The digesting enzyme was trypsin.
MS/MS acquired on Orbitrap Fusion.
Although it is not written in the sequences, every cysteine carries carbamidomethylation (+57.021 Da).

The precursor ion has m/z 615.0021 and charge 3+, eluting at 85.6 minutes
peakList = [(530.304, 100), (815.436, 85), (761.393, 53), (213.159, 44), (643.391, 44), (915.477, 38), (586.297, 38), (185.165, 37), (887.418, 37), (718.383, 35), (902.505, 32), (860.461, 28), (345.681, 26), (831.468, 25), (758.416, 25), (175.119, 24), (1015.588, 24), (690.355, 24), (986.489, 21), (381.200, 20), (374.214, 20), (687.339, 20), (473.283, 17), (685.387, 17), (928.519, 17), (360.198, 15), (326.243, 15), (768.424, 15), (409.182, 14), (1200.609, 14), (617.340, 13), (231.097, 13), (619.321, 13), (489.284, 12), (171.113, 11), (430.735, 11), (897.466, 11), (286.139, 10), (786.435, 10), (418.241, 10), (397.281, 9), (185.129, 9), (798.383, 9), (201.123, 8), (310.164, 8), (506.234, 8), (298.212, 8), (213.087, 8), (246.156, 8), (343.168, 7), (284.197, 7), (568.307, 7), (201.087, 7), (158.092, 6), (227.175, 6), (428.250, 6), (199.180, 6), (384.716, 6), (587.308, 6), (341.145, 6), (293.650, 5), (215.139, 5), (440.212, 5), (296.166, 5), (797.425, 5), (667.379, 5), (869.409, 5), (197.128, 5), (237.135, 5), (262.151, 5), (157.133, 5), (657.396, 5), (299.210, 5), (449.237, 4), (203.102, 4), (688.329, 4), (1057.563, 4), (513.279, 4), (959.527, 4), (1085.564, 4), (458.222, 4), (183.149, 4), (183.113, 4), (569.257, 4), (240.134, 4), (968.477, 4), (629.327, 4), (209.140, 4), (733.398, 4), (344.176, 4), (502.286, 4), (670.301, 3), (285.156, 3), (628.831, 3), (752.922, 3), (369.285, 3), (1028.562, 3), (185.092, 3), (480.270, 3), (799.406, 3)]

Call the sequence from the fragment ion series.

Given a precursor m/z of 615.0021 and a charge of 3+, the neutral mass equals 1841.984 Da.

For the y series, read from the C-terminus and start from water plus a proton (19.018):
y1 175.119: +156.101 = R
y2 246.156: +71.037 = A
y3 360.198: +114.042 = N
y4 473.283: +113.085 = L/I
y5 530.304: +57.021 = G
y6 643.391: +113.087 = L/I
y7 758.416: +115.025 = D
y8 815.436: +57.020 = G
y9 928.519: +113.083 = L/I
y10 1057.563: +129.044 = E
Last y ion to MH+: 785.43 = a stretch that the mass alone does not identify

With a proton (1.007) as the starting point, the b ladder from the N-terminus reads:
b(n) 299.210: +298.203 = a stretch that the mass alone does not identify
b(n) 428.250: +129.040 = E
b(n) 685.387: +257.137 = a gap (could be E + K, or R + T, in either order)
b(n) 786.435: +101.048 = T
b(n) 915.477: +129.042 = E
b(n) 1028.562: +113.085 = L/I
b(n) 1200.609: +172.047 = a gap (could be D + G, in either order)

So far the sequence reads [gap 298.203]E[gap 257.137]TELGDLGLNAR, with masses in place of the unread parts. Leu and Ile weigh the same, so both are written L.

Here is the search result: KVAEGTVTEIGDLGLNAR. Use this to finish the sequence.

The gap of 298.203 is KVA, calculated 298.200.
The gap of 257.137 is GTV, calculated 257.138.
Peptide mass: 1841.985 Da (calculated).

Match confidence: confident, 99%
Labelled peaks:
* 158.092 = y1-NH3+
* 175.119 = y1+
* 246.156 = y2+
* 284.197 = int. LGL
* 285.156 = int. GLN
* 286.139 = int. IGD
* 299.210 = b3+
* 343.168 = y3-NH3+
* 360.198 = y3+
* 384.716 = b8-H2O++
* 428.250 = b4+
* 449.237 = b9-H2O++
* 473.283 = y4+
* 513.279 = y5-NH3+
* 530.304 = y5+
* 568.307 = b6-H2O+
* 643.391 = y6+
* 657.396 = a7+
* 667.379 = b7-H2O+
* 685.387 = b7+
* 733.398 = b15-H2O++
* 758.416 = y7+
* 768.424 = b8-H2O+
* 786.435 = b8+
* 797.425 = y8-H2O+
* 799.406 = y16-H2O++
* 815.436 = y8+
* 897.466 = b9-H2O+
* 915.477 = b9+
* 928.519 = y9+
* 1028.562 = b10+
* 1057.563 = y10+
* 1200.609 = b12+
Probable second peptide in the scan: HVGDPIAAVVAETPDQAR/3 at m/z 615.99, with b2+ 237.135, y3+ 374.214, b4+ 409.182, b5+ 506.234, y5+ 586.297, b6+ 619.321, y6+ 687.339, b7+ 690.355, b8+ 761.393, b9+ 860.461, y8+ 887.418, b10+ 959.527, y9+ 986.489, y10+ 1085.564